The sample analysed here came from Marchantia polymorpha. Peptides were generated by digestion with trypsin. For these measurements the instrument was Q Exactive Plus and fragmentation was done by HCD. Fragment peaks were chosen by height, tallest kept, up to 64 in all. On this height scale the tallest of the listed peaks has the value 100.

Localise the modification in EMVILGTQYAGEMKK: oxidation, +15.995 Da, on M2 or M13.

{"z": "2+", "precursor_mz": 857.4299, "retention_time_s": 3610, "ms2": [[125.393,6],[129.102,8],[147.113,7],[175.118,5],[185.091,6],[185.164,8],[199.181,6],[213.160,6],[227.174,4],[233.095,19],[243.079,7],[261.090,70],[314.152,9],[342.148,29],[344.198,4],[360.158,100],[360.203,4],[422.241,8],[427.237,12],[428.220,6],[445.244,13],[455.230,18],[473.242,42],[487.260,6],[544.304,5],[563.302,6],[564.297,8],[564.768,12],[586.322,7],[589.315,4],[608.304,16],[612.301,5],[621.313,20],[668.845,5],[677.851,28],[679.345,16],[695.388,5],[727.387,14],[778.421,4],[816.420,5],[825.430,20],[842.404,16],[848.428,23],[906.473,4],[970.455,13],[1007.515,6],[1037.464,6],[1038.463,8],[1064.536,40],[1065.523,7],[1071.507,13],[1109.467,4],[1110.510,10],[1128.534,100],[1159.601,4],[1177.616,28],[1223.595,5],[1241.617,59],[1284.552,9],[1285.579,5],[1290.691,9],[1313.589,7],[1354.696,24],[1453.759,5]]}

M13 accounts for b2 at 261.090, b3 at 360.158 and y10 at 1128.534, which M2 cannot do. The peptide is EMVILGTQYAGEM(ox)KK; the site is M13.

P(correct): 0.99
Peak assignments: 147.11 is y1 +K | 422.24 is y3 +M(ox)K | 608.30 is y5 +GE | 679.35 is y6 +A | 842.40 is y7 +Y | 970.46 is y8 +Q | 1071.51 is y9 +T | 1128.53 is y10 +G | 564.77 is y10^2 | 1241.62 is y11 +L | 621.31 is y11^2 | 1354.70 is y12 +I | 677.85 is y12^2 | 1453.76 is y13 +V | 727.39 is y13^2 | 261.09 is b2 +EM | 360.16 is b3 +V | 473.24 is b4 +I | 586.32 is b5 +L | 129.10 is y1-H2O | 544.30 is y5-CH4SO | 1007.52 is y9-CH4SO | 1064.54 is y10-CH4SO | 1110.51 is y10-H2O | 1177.62 is y11-CH4SO | 1223.60 is y11-H2O | 589.32 is y11-CH4SO^2 | 612.30 is y11-H2O^2 | 668.85 is y12-H2O^2 | 695.39 is y13-CH4SO^2 | 243.08 is b2-H2O | 342.15 is b3-H2O | 455.23 is b4-H2O | 233.10 is a2 | 445.24 is a4 | 825.43 is precursor-CH4SO^2 | 848.43 is precursor-H2O^2 | 185.16 is int VI-CO | 199.18 is int IL-CO | 213.16 is int VI | 227.17 is int IL | 344.20 is int MVI